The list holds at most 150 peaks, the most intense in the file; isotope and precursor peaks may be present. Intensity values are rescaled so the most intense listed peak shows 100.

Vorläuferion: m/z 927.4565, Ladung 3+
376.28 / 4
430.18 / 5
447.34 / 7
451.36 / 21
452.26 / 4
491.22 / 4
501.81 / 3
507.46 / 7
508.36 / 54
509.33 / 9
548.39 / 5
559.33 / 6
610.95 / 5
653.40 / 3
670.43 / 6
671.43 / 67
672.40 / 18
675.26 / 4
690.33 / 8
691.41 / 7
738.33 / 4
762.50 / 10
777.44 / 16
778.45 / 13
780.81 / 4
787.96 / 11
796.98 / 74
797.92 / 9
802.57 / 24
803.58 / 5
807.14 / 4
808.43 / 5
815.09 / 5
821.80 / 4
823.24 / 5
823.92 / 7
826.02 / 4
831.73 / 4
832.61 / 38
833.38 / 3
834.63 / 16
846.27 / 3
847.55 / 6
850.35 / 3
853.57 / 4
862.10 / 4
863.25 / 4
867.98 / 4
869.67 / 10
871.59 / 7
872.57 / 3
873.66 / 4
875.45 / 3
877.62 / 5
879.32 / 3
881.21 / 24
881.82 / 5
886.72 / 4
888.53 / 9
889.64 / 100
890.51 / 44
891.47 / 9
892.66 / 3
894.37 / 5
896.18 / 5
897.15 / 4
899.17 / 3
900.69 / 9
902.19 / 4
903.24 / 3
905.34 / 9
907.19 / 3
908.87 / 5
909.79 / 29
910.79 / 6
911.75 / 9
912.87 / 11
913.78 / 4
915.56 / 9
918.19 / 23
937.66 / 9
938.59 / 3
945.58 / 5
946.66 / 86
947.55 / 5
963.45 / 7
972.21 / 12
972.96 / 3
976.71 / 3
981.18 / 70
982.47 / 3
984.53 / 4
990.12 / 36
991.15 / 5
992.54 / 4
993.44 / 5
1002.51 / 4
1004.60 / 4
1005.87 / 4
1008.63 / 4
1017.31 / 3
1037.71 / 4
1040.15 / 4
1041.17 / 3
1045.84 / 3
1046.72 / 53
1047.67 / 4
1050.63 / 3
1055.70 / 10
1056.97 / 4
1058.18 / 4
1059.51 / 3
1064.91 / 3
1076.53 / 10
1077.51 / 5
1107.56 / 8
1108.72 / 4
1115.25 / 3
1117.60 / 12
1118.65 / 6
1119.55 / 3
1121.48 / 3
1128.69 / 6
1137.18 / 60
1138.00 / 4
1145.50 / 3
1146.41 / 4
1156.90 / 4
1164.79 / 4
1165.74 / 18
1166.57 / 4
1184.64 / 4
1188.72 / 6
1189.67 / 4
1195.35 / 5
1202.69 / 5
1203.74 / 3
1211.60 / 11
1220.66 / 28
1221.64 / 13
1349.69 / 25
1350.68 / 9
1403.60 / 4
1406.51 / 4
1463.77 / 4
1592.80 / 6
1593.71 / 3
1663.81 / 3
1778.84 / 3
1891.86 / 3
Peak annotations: b1 = 376.28; y1 = 451.36; y1 M+1 = 452.26; y2 = 508.36; y2 M+1 = 509.33; y3-H2O = 653.40; y3 = 671.43; y3 M+1 = 672.40; b5 = 762.50; b12-H2O^2 = 787.96; b12^2 = 796.98; y4 = 802.57; y4 M+1 = 803.58; b13^2 = 832.61; b6 = 877.62; b14-H2O^2 = 881.21; y5 = 889.64; y5 M+1 = 890.51; b15-H2O^2 = 937.66; b15^2 = 946.66; b16-H2O^2 = 981.18; b16^2 = 990.12; b7 = 992.54; y6 = 1002.51; b17-H2O^2 = 1046.72; b17^2 = 1055.70; b8 = 1107.56; b8 M+1 = 1108.72; y7 = 1117.60; y7 M+1 = 1118.65; b18^2 = 1137.18; b19^2 = 1165.74; y8 = 1188.72; y8 M+1 = 1189.67; b9 = 1220.66; b9 M+1 = 1221.64; b10 = 1349.69; b10 M+1 = 1350.68; b11 = 1463.77; b12 = 1592.80; b12 M+1 = 1593.71; b13 = 1663.81; b14 = 1778.84; b15 = 1891.86
First choice: (+304.21)-ADTGLDDDIENEADISMYGK(+304.21)
Chance of being right: 99%
Other candidates: none found
Chemical formula: C105[13C]14H188N24[15N]4O45S | Calculated monoisotopic mass: 2779.3355 Da | Share of listed intensity explained: 63% | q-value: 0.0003 | Taxon: Homo sapiens | Order taken from the database: D2-L5

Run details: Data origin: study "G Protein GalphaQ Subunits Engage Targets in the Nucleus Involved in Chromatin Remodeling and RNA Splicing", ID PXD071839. The biological source of the sample is Homo sapiens. Sample details: strain: HEK293A; material: cells; extract: streptavidin pulldown of biotinylated proteins; multiplexed conditions: Galphaq(Q209L)-TurboID, Galphaq(wild type)-TurboID, TurboID-CaaX control. Digestion of the proteins employed trypsin. Instrument: Orbitrap Fusion (fragmentation by CID). Fragment tolerance: 0.5 m/z.